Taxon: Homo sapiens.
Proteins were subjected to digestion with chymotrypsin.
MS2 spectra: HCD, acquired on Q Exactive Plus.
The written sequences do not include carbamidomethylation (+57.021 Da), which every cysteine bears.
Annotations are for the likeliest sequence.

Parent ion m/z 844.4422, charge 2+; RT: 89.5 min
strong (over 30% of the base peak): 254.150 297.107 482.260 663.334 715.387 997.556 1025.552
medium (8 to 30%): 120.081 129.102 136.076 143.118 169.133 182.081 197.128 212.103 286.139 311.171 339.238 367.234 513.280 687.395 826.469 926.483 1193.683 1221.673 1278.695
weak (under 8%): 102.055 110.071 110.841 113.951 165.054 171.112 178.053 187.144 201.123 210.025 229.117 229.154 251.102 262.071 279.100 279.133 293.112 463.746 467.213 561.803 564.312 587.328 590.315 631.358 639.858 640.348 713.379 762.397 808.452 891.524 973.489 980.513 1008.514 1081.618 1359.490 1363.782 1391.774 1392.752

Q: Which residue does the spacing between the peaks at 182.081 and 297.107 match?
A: The spacing of 115.026 matches aspartate (D), whose residue mass is 115.027.

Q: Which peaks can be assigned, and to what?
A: 182.081: y1 +Y, 297.107: y2 +D, 467.213: y4 +GI, 663.334: y6 +PV, 762.397: y7 +V, 973.489: y9 +PN, 587.328: b5, 715.387: b6 +Q, 926.483: b8 +PN, 463.746: b8++, 1025.552: b9 +V, 513.280: b9++, 561.803: b10++ +P, 1221.673: b11 +V, 1278.695: b12 +G, 1391.774: b13 +I, 279.100: y2-H2O, 687.395: a6, 997.556: a9, 1193.683: a11, 1363.782: a13, 143.118: int. IG-CO, 169.133: int. VP-CO, 171.112: int. IG, 197.128: int. VP, 201.123: int. ID-CO, 212.103: int. PN, 229.117: int. ID, 254.150: int. PVG, 286.139: int. GID, 311.171: int. PNV, 367.234: int. PVGI, 482.260: int. PVGID, 564.312: int. PNVPVG, 136.076: Imm-Y

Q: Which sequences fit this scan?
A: RIGPYQPNVPVGIDY
Confidence in the match: secure

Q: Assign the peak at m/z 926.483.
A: m/z 926.483 is identified as b8, representing the first 8 residues (RIGPYQPN), charge 1+.

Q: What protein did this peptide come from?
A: Matrin-3 (MATR3, P43243), residues 780 to 794.

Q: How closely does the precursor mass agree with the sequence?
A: Calculated m/z: 844.4438; error: -1.8 ppm.